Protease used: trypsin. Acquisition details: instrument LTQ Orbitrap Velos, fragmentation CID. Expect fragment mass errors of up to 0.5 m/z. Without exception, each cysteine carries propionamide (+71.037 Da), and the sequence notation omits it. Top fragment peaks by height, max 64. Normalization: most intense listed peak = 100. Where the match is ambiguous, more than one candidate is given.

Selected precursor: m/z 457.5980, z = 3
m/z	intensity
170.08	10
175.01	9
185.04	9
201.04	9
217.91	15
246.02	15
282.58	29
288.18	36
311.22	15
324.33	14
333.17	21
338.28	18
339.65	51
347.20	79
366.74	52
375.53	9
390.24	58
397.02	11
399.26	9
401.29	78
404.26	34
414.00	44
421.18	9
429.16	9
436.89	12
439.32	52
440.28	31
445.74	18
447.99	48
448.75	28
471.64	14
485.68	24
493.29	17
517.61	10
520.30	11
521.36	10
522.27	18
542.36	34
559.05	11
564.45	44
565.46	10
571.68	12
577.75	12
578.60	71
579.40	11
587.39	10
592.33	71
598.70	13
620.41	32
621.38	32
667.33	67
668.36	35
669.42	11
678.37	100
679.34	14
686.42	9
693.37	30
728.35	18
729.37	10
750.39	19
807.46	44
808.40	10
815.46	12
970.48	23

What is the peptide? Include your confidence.
IPAPNVTGGYLLR (0.99)

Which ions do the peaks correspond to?
678.37 (y6); 347.20 (b7(2+)); 401.29 (y3); 592.33 (b6); 390.24 (y7(2+)); 366.74 (b8-18(2+)); 339.65 (y6(2+)); 564.45 (y4); 807.46 (b9); 288.18 (y2); 404.26 (b9(2+)); 542.36 (b11(2+)); 621.38 (y5); 693.37 (b7); 485.68 (b10(2+)); 970.48 (b10); 750.39 (b8); 338.28 (b7-18(2+)); 493.29 (b5); 311.22 (y5(2+)); 679.34 (y6 iso1); 808.40 (b9 iso1); 565.46 (y4 iso1); 175.01 (y1)

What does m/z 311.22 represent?
m/z 311.22 represents y5(2+), namely the last 5 residues (GYLLR), charge 2+.